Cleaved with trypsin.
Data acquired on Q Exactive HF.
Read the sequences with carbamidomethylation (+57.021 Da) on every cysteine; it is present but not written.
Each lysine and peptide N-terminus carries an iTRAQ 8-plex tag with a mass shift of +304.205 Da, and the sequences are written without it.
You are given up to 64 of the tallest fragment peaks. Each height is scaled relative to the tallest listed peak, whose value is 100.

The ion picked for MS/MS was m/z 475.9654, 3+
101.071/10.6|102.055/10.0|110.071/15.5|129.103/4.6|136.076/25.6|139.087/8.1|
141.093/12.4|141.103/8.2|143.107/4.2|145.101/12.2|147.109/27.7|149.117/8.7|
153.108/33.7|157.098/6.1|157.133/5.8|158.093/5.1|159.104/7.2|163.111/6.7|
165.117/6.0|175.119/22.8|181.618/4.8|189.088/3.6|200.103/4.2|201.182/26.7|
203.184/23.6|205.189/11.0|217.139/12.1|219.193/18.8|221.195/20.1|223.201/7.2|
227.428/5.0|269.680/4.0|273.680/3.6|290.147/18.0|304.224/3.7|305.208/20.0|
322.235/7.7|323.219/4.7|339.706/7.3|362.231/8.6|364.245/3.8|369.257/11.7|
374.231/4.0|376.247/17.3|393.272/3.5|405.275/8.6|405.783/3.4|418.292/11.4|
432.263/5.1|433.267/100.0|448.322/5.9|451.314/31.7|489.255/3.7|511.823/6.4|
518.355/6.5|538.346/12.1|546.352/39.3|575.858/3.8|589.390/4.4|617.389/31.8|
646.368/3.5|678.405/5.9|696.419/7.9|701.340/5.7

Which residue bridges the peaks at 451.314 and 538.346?
Peak-to-peak difference 87.032; matches serine (S), residue mass 87.032.

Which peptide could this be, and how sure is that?
- QIALGTSK (confidence 98%)

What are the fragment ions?
101.07 -> imm Q, 269.68 -> y2^2+, 305.21 -> intact tag, 339.71 -> y4-H2O^2+, 405.28 -> a1, 432.26 -> y6-NH3^2+, 433.27 -> b1, 451.31 -> y1, 518.36 -> a2, 538.35 -> y2, 546.35 -> b2, 589.39 -> a3, 617.39 -> b3, 678.41 -> y4-H2O, 696.42 -> y4

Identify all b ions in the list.
b1, b2 and b3.

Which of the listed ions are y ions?
y1, y2 and y4.

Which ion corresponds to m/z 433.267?
The peak at m/z 433.267 is the ion b1, which here means the first residue (Q), charge 1+.

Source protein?
DNA topoisomerase I (A0A8C2NNR3), residues 791 to 798; it is shared, with other genes numbering 5.